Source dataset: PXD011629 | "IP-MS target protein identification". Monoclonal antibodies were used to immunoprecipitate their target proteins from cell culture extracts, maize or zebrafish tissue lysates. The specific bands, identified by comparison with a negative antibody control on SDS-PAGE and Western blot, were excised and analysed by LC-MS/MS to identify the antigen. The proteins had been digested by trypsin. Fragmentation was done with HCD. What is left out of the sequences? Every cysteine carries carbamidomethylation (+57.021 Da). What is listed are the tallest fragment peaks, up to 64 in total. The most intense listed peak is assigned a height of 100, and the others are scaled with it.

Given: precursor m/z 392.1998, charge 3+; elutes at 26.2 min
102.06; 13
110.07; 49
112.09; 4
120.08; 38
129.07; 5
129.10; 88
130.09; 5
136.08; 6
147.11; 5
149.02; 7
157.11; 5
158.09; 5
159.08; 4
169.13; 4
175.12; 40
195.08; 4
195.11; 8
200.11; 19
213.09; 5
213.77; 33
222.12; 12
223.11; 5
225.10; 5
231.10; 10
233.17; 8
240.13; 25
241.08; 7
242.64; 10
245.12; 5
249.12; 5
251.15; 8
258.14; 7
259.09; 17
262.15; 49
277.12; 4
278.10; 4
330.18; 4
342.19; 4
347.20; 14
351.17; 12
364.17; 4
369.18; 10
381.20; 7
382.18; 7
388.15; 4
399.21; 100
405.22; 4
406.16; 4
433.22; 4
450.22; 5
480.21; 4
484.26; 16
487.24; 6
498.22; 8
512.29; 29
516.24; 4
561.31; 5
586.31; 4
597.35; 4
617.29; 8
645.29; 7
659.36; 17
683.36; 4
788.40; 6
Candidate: EKEEFIHSR
Assignment confidence: high
Mods: none
Molecular formula: C51H79N15O17
Share of listed intensity explained: 63%
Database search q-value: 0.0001
From protein: Cytochrome c oxidase assembly factor 8 (COA8, Q96IL0)
Position in protein: 121-129
Organism: Homo sapiens
Residues whose order the peaks leave open: E1-K2
Labelled peaks:
* 102.06 = a(1)
* 110.07 = H immonium
* 112.09 = R-NH3 immonium
* 120.08 = F immonium
* 157.11 = y(1)-H2O
* 158.09 = y(1)-NH3
* 175.12 = y(1)
* 200.11 = y(3)++
* 225.10 = int HS
* 231.10 = int EE-CO
* 240.13 = b(2)-H2O
* 241.08 = int EE-H2O
* 245.12 = y(2)-NH3
* 249.12 = int EF-CO
* 251.15 = int IH
* 258.14 = b(2)
* 259.09 = int EE
* 262.15 = y(2)
* 277.12 = int EF
* 330.18 = y(5)++
* 369.18 = b(3)-H2O
* 381.20 = y(3)-H2O
* 382.18 = y(3)-NH3
* 388.15 = int EEF-H2O
* 399.21 = y(3)
* 406.16 = int EEF
* 450.22 = y(7)-H2O++
* 498.22 = b(4)-H2O
* 512.29 = y(4)
* 645.29 = b(5)-H2O
* 659.36 = y(5)
* 788.40 = y(6)